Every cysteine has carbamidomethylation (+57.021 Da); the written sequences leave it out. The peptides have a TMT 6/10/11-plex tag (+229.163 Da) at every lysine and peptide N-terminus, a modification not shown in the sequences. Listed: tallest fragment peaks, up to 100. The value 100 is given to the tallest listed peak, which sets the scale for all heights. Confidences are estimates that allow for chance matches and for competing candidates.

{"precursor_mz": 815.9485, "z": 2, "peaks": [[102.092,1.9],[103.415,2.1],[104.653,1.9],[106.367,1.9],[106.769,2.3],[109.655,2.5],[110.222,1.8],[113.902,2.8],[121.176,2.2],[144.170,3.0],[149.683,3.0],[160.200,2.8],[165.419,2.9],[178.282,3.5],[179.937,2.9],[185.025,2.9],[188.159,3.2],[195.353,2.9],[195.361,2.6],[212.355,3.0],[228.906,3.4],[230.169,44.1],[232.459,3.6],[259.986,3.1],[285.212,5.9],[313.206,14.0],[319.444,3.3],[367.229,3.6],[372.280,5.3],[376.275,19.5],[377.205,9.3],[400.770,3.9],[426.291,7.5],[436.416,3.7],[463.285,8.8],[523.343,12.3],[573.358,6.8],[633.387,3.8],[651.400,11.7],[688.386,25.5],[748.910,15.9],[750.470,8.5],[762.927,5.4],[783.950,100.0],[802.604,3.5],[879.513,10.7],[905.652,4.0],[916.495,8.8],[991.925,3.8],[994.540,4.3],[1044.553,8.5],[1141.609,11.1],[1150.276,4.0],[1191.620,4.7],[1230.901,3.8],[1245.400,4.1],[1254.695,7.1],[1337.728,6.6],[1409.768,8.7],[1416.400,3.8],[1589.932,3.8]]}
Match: M(+15.99)LFDEVQFK, 0.99
Modifications: oxidation on M1 | Theoretical neutral mass: 1629.8842 Da | Precursor error: -1.1 ppm | Share of listed intensity explained: 63% | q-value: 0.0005 | Protein: Nesprin-1 (Syne1, Q6ZWR6) | Measured neutral mass: 1629.882 Da
Fragment ions:
230.169	whole tag
367.229	y4-17(2+)
376.275	y1
377.205	b1
426.291	b2-64
523.343	y2
573.358	b3-64
651.400	y3
688.386	b4-64
750.470	y4
783.950	precursor-64(2+)
879.513	y5
916.495	b6-64
994.540	y6
1044.553	b7-64
1141.609	y7
1191.620	b8-64
1254.695	y8

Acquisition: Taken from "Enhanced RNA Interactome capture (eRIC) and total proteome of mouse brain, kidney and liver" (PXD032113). Sample: Mus musculus. Conditions of this sample: strain: C57BL/6J; genotype: wild type. The proteins were cleaved with trypsin. Mass spectrometer used: Orbitrap Fusion Lumos.